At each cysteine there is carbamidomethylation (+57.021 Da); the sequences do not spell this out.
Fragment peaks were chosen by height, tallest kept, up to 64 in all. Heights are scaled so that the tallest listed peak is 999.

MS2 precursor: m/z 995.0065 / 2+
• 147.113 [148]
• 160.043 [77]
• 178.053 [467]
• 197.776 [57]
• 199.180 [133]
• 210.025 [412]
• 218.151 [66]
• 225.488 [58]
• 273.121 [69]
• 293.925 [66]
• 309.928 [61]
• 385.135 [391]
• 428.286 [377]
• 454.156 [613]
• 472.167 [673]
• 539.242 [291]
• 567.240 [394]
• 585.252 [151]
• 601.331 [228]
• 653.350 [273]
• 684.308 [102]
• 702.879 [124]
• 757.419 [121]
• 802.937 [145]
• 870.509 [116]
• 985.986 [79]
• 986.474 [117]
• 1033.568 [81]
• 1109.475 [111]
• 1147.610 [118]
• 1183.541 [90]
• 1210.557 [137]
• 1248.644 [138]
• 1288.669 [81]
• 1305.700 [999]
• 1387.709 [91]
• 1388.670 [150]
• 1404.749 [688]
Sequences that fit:
1) [Gln->pyro-Glu]-QTGDSIVGTNYIRPSAAQK (prob. 99%)
Mods: cyclisation to pyroglutamate on the N-terminus; Monoisotopic mass: 1987.9963 Da; Intensity explained: 71%; Bonds covered: 11 of 18; Precursor neutral mass: 1987.998 Da
Interpreted peaks:
1305.70	y12
1404.75	y13
472.17	b5
454.16	b5-H2O
567.24	b6-H2O
385.14	b4
653.35	y12(2+)
601.33	y6
585.25	b6
1388.67	b13
147.11	y1
802.94	y15(2+)
1248.64	y11
702.88	y13(2+)
757.42	y7
1147.61	y10
986.47	parent-NH3(2+)
870.51	y8
684.31	b7
1387.71	y13-NH3
1033.57	y9
1288.67	y12-NH3
985.99	parent-H2O(2+)

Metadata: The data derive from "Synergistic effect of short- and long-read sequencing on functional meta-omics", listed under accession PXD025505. Sample details: organism: human gut metagenome; material: feces; clinical group: healthy; extract: protein fraction from sequential DNA/RNA/protein extraction, in-gel tryptic digest. Digest: trypsin. MS/MS acquired on Q Exactive HF.